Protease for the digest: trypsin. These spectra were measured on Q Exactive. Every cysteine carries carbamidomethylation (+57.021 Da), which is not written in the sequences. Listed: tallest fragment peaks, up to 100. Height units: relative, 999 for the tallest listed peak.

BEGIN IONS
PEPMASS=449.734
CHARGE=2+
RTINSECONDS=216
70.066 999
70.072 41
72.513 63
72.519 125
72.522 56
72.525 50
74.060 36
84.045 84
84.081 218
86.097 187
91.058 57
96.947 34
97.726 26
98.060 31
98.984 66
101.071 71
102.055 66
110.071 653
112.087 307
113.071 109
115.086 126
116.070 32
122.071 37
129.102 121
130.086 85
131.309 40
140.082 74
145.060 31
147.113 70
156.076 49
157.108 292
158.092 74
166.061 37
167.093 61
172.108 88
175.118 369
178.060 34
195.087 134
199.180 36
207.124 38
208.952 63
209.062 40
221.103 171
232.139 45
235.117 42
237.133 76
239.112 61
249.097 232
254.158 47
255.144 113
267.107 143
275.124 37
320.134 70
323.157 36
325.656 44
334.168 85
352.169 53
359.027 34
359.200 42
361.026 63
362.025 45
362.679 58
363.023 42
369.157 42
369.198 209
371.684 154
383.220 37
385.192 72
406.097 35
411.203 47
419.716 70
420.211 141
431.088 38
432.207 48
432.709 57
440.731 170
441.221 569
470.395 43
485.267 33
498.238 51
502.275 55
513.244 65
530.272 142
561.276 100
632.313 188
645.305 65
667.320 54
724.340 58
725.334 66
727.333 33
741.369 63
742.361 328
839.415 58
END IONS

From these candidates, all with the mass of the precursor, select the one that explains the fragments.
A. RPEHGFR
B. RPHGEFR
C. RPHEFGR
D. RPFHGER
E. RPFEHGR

The answer is E, RPFEHGR.

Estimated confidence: confident
Peaks accounted for:
* 175.118 = y1
* 232.139 = y2
* 369.198 = y3
* 498.238 = y4
* 645.305 = y5
* 323.157 = y5(2+)
* 742.361 = y6
* 371.684 = y6(2+)
* 254.158 = b2
* 530.272 = b4
* 667.320 = b5
* 334.168 = b5(2+)
* 724.340 = b6
* 362.679 = b6(2+)
* 157.108 = y1-18
* 158.092 = y1-17
* 352.169 = y3-17
* 725.334 = y6-17
* 237.133 = b2-17
* 383.220 = b3-18
* 513.244 = b4-17
* 325.656 = b5-17(2+)
* 502.275 = a4
* 440.731 = precursor-18(2+)
* 441.221 = precursor-17(2+)
* 167.093 = int(HG-28)
* 195.087 = int(HG)
* 239.112 = int(EH-28)
* 249.097 = int(EH-18)
* 267.107 = int(EH)
* 70.066 = imm P
* 84.045 = imm E-18
* 102.055 = imm E
* 110.071 = imm H
* 112.087 = imm R-17